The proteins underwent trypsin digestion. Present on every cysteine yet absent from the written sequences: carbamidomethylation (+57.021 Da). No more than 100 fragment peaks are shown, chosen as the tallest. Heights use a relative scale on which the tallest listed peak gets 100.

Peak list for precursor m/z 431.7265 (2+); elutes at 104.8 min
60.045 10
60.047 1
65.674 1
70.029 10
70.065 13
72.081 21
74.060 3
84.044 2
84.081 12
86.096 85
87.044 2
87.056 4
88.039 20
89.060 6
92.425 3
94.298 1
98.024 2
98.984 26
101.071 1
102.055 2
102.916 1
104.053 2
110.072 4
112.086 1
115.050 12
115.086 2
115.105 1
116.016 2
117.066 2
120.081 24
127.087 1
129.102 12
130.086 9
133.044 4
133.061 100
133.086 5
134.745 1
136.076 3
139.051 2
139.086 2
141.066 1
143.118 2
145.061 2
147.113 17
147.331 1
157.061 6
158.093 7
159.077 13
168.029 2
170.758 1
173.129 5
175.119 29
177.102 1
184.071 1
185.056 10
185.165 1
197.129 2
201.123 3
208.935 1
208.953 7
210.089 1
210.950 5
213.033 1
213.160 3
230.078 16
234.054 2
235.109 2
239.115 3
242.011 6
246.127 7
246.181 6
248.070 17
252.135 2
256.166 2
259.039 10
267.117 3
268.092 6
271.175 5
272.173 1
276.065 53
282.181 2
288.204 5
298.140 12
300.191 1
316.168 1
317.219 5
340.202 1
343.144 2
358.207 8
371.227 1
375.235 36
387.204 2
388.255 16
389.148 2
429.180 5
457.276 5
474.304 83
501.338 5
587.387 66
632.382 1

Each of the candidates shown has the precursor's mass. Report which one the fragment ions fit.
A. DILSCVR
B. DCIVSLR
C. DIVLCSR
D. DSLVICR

B - DCIVSLR. Matched b and y ions per candidate: 1 for A, 7 for B, 1 for C and 1 for D.

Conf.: almost certain
Assigned peaks: 86.096: imm L/I, 474.304: y4, 587.387: y5, 276.065: b2, 375.235: y3, 175.119: y1, 72.081: imm V, 88.039: a1, 248.070: a2, 60.045: imm S, 358.207: y3-NH3, 158.093: y1-NH3, 271.175: y2-NH3, 173.129: internal SL-CO, 288.204: y2, 457.276: y4-NH3, 133.044: imm C(cam), 201.123: internal SL, 213.160: internal IV, 282.181: internal IVS-H2O, 389.148: b3, 185.165: internal IV-CO, 300.191: internal IVS, 112.086: imm R-NH3